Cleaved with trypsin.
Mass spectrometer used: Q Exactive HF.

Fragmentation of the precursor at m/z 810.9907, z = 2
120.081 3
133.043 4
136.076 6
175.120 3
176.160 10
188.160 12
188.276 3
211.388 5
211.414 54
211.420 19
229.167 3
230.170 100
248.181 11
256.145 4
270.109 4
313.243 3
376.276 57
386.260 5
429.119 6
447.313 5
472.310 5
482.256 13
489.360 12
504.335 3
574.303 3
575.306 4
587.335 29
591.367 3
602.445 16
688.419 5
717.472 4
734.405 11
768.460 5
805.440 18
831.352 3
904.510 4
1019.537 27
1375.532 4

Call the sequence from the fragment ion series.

For the precursor at m/z 810.9907 in charge state 2+, the neutral mass is 1619.967 Da.

We read the y series from the C-terminus, starting from water plus a proton (19.018):
y1 376.276: +357.258 = K(+229.16)
y2 489.360: +113.084 = L/I
y3 602.445: +113.085 = L/I
y4 717.472: +115.027 = D
Last y ion to MH+: 903.50 = a gap, not read here

Here is the b series, read from the N-terminus and starting from a proton (1.007):
b2 472.310: +471.303 = a gap (could be K(+229.16) + N, in either order)
b3 587.335: +115.025 = D
b4 734.405: +147.070 = F
b5 805.440: +71.035 = A
b6 904.510: +99.070 = V
b7 1019.537: +115.027 = D
Step from the final b ion to the whole peptide (MH+ - H2O): 583.43 = a gap, not read here

Sequence with mass gaps: (471.303 Da)DFAVDLLK(+229.16). Mass does not tell L from I, so L stands for either.

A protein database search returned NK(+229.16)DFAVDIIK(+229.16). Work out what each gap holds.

471.303: NK(+229.16), 471.301 by calculation
Peptide mass: 1619.965 Da (calculated).

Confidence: 99%
Explained peaks: 120.08 -> Imm-F | 230.17 -> cleaved tag | 376.28 -> y1 | 472.31 -> b2 | 489.36 -> y2 | 587.34 -> b3 | 602.45 -> y3 | 717.47 -> y4 | 734.41 -> b4 | 805.44 -> b5 | 904.51 -> b6 | 1019.54 -> b7